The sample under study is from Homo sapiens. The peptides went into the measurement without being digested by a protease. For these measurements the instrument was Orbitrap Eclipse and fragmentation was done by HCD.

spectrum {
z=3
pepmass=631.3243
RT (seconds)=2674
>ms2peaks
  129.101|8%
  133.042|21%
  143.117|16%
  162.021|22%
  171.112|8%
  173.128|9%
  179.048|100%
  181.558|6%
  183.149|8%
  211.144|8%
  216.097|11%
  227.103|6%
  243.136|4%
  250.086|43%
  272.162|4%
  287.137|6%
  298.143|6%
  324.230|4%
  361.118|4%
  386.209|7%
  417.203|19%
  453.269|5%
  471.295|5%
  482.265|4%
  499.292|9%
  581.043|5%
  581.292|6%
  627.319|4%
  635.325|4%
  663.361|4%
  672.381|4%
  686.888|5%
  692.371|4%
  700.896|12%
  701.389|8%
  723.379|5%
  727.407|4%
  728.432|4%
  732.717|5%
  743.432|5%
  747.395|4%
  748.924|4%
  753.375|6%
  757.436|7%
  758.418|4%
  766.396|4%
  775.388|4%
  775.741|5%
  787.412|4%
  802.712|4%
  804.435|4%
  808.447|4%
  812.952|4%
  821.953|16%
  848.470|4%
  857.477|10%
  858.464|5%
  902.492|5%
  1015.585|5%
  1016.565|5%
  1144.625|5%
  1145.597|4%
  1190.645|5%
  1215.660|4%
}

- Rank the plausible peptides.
  GITNLKKC(+57.02)STSPLLEAC(+57.02)
Est. probability: 99%

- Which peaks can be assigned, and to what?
  y1 (179.048); y2 (250.086); b2 (171.112); b3 (272.162); b4 (386.209); b5 (499.292); b11 (1190.645); b13(2+) (700.896); b14(2+) (757.436); b15(2+) (821.953); b16(2+) (857.477); y3-H2O (361.118); b5-NH3 (482.265); b12-H2O(2+) (635.325); b13-NH3(2+) (692.371); b14-NH3(2+) (748.924); b15-H2O(2+) (812.952); b16-H2O(2+) (848.470); a2 (143.117); a5 (471.295); int PL (211.144); int LE (243.136); int PLL (324.230)